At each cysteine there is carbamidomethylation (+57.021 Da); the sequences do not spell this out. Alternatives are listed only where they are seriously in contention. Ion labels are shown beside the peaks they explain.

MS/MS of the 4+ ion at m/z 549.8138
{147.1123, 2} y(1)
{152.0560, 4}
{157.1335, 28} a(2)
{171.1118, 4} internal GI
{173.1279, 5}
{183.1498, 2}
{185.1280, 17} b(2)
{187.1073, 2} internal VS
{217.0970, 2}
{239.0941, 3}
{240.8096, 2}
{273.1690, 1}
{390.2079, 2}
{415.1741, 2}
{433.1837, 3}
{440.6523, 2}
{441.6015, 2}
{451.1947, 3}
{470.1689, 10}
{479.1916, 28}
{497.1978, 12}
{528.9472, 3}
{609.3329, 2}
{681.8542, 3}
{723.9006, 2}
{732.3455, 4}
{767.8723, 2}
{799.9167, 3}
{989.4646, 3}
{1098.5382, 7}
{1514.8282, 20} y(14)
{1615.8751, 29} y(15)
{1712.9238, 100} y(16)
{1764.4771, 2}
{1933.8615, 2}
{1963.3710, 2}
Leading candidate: ALVSLPTGAGIRLSIAEERDK, probability 0.90
Elemental formula: C95H166N28O31
Calculated monoisotopic mass: 2195.2274 Da
Mass error: -0.6 ppm
Intensity explained: 63%
Cleavages seen: 5 of 20
Species: Caenorhabditis elegans
Order taken from the database: A1-L2, V3-L5, G8-D20

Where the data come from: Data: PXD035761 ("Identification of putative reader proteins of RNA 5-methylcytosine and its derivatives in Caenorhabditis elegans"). The analysed material came from Caenorhabditis elegans. The sample: material: whole worm lysate, RNA bait pulldown; time: gravid adult; medium: NGM plates with E. coli HB101. The digesting enzyme was trypsin. Instrument used: Q Exactive. Where isotope peaks gave a fragment's charge, it was converted to its singly charged m/z.